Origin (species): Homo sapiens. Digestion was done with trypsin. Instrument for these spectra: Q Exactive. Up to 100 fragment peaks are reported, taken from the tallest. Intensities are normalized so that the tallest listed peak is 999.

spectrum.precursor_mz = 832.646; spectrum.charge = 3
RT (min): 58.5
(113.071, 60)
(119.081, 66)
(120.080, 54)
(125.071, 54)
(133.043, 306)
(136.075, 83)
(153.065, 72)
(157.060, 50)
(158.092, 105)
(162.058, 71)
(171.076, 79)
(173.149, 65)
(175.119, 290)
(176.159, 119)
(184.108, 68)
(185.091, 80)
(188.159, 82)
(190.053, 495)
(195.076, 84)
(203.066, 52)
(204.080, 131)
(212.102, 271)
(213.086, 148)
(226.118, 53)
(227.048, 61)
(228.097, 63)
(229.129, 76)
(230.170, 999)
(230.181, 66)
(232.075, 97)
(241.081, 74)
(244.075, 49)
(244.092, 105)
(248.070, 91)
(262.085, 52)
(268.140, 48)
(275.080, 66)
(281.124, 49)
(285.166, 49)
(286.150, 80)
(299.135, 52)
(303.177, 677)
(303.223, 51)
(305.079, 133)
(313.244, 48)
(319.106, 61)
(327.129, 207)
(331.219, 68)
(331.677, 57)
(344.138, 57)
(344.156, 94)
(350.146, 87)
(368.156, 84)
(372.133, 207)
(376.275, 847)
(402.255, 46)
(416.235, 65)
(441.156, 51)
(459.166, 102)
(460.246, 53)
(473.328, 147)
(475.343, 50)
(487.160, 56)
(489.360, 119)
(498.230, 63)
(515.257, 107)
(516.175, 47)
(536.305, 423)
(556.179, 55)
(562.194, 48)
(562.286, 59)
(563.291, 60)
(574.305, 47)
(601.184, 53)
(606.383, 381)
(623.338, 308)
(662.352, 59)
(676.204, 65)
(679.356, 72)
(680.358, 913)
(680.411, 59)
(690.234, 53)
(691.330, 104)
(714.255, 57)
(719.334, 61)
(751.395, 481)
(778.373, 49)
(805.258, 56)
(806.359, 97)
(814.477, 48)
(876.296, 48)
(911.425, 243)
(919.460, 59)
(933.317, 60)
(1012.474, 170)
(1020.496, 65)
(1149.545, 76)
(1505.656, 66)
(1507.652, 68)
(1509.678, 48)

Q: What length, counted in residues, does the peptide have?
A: Peptide length = 20 residues.

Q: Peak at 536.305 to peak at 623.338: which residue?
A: The separation is 87.033, consistent with serine (S) at residue mass 87.032.

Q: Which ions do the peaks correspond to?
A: y1 +K[TMT6plex] = 376.275; y2 +C[Carbamidomethyl] = 536.305; y3 +S = 623.338; y4 +G = 680.358; y5 +A = 751.395; y6 +C[Carbamidomethyl] = 911.425; y7 +T = 1012.474; b1 +[Acetyl]-M[Oxidation] = 190.053; b2 +D = 305.079; b4 +PN = 516.175; b5 +C[Carbamidomethyl] = 676.204; y4-H2O = 662.352; y4-H2O 2+ = 331.677; y7-NH3 2+ = 498.230; b2-CH4SO = 241.081; a1 = 162.058; internal AGD = 244.092; internal SC[Carbamidomethyl]A = 319.106; internal DPN = 327.129; internal PNC[Carbamidomethyl] = 372.133; internal PNC[Carbamidomethyl]S = 459.166; internal DPNC[Carbamidomethyl] = 487.160; internal PNC[Carbamidomethyl]SC[Carbamidomethyl]A = 690.234; C(cam) immonium = 133.043; whole tag = 230.170

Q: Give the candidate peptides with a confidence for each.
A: [Acetyl]-M[Oxidation]DPNC[Carbamidomethyl]SC[Carbamidomethyl]AAGDSC[Carbamidomethyl]TC[Carbamidomethyl]AGSC[Carbamidomethyl]K[TMT6plex]
Chance of being right: 0.99
Close rivals: n/a

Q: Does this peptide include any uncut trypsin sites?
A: Zero missed sites.

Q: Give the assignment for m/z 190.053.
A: m/z 190.053: b1, the first residue (M), charge 1+.